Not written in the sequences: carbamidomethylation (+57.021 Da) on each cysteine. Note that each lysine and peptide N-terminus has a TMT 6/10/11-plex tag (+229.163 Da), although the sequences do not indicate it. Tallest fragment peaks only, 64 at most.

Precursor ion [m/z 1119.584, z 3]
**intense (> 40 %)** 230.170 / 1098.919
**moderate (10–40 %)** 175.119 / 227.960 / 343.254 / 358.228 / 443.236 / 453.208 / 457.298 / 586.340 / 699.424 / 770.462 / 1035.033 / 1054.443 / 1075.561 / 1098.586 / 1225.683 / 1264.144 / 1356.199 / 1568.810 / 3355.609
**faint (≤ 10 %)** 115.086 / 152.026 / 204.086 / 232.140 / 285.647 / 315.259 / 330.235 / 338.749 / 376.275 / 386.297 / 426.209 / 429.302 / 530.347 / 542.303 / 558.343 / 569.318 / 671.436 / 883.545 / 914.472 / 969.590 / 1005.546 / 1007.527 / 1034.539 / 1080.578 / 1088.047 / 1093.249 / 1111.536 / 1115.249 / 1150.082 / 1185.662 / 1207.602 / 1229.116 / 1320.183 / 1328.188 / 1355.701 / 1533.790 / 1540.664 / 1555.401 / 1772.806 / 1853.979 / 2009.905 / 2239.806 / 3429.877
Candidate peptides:
1) LNTM(ox)LLECERPALETDQESLIIVPNGR [90%]
Elemental formula: C140[13C]4H243N38[15N]O48S2; Share of listed intensity explained: 26%; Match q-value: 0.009; Taxon: Drosophila melanogaster; Observed mass: 3355.730 Da
Annotated peaks: 175.119 y1, 230.170 tag ion, 232.140 y2, 315.259 a1, 343.254 b1, 426.209 y4-NH3, 429.302 a2, 443.236 y4, 457.298 b2, 530.347 a3, 542.303 y5, 558.343 b3, 1225.683 y11

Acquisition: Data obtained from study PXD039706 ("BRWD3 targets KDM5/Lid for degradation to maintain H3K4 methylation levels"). Derived from Drosophila melanogaster. Recorded for this sample: material: embryos; time: 18-24 h after egg laying; extract: anti-HA immunoprecipitation; mixed conditions: BRWD3-HA IP and Oregon-R control IP, 3 replicates each. Protease used: trypsin. Peptides were fragmented with HCD and the spectra were recorded on Orbitrap Fusion.